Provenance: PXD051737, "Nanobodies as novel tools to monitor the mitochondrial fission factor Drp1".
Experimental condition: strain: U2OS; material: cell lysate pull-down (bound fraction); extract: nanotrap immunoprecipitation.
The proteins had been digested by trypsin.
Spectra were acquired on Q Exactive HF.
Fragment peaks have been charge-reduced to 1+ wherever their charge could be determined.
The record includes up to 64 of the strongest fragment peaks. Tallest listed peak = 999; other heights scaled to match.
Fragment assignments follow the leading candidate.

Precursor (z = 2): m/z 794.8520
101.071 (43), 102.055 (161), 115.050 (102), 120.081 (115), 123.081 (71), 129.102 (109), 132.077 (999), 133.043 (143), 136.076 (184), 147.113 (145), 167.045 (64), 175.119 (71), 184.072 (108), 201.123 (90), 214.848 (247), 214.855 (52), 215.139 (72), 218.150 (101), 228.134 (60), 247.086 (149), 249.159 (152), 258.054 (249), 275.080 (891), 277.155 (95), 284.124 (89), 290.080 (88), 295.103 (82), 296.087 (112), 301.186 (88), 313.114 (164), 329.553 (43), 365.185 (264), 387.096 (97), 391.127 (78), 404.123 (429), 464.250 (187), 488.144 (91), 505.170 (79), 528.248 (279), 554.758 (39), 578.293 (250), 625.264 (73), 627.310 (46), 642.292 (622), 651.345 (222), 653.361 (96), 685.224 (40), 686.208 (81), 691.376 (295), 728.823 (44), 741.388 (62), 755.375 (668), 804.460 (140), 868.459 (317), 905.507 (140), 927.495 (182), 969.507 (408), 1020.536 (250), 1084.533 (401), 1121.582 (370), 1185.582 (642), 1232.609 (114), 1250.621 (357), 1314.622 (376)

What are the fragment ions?
- 147.11: y1
- 218.15: y2
- 365.19: y3
- 528.25: y4
- 642.29: y5
- 755.38: y6
- 868.46: y7
- 969.51: y8
- 1084.53: y9
- 1185.58: y10
- 1314.62: y11
- 275.08: b2
- 404.12: b3
- 505.17: b4
- 129.10: y1-18
- 201.12: y2-17
- 301.19: y3-64
- 464.25: y4-64
- 578.29: y5-64
- 625.26: y5-17
- 691.38: y6-64
- 804.46: y7-64
- 905.51: y8-64
- 1020.54: y9-64
- 1121.58: y10-64
- 1250.62: y11-64
- 728.82: y12-18^2+
- 258.05: b2-17
- 387.10: b3-17
- 488.14: b4-17
- 247.09: a2
- 215.14: int TL
- 228.13: int IN
- 290.08: int C[Carbamidomethyl]E
- 391.13: int C[Carbamidomethyl]ET
- 102.06: E immonium
- 133.04: C(cam) immonium
- 136.08: Y immonium

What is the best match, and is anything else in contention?
* NC[Carbamidomethyl]ETDTLINYM[Oxidation]AK, probability 99%

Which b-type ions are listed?
b2, b3 and b4.

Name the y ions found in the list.
y1, y2, y3, y4, y5, y6, y7, y8, y9, y10 and y11.